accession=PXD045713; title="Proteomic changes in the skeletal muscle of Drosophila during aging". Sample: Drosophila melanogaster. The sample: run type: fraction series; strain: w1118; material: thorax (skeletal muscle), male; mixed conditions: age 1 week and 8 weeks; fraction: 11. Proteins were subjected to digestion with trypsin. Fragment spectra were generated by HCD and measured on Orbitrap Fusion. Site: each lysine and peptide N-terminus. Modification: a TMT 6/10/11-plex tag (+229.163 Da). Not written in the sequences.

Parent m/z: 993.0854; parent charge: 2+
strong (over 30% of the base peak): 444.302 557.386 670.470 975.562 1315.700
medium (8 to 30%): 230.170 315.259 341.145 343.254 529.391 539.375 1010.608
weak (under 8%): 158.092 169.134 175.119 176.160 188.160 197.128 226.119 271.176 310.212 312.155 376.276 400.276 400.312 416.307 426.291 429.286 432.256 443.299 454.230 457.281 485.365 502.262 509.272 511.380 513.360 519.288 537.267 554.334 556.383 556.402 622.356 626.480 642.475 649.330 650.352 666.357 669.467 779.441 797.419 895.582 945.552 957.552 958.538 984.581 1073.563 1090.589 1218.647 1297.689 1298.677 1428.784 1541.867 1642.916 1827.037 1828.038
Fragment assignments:
175.12	y1 +R
432.26	y4 +GSL
519.29	y5 +S
666.36	y6 +F
779.44	y7 +L
975.56	y9 +PV
1090.59	y10 +D
1218.65	y11 +Q
1315.70	y12 +P
1428.78	y13 +I
1541.87	y14 +I
1642.92	y15 +T
343.25	b1 +L
444.30	b2 +T
557.39	b3 +I
670.47	b4 +I
895.58	b6 +PQ
1010.61	b7 +D
158.09	y1-17
271.18	y2-17
502.26	y5-17
649.33	y6-17
957.55	y9-18
958.54	y9-17
1073.56	y10-17
1297.69	y12-18
1298.68	y12-17
426.29	b2-18
539.38	b3-18
315.26	a1
416.31	a2
529.39	a3
642.48	a4
984.58	p-17^2
169.13	internal PV-28
197.13	internal PV
226.12	internal PQ
310.21	internal PVL
312.16	internal DPV
341.15	internal PQD
454.23	internal IPQD
457.28	internal PVLF
537.27	internal PQDPV
650.35	internal PQDPVL
230.17	intact tag
Best candidate: LTIIPQDPVLFSGSLR (99%)
Mods: only the fixed ones
Formula: C89[13C]4H154N21[15N]O25
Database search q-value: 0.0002
Source protein: ABC-type glutathione-S-conjugate transporter (MRP, Q7KTC0)
Position in protein: 1387-1402
Precursor neutral mass: 1984.156 Da
Residues the ladder does not order: P8-V9, G13-L15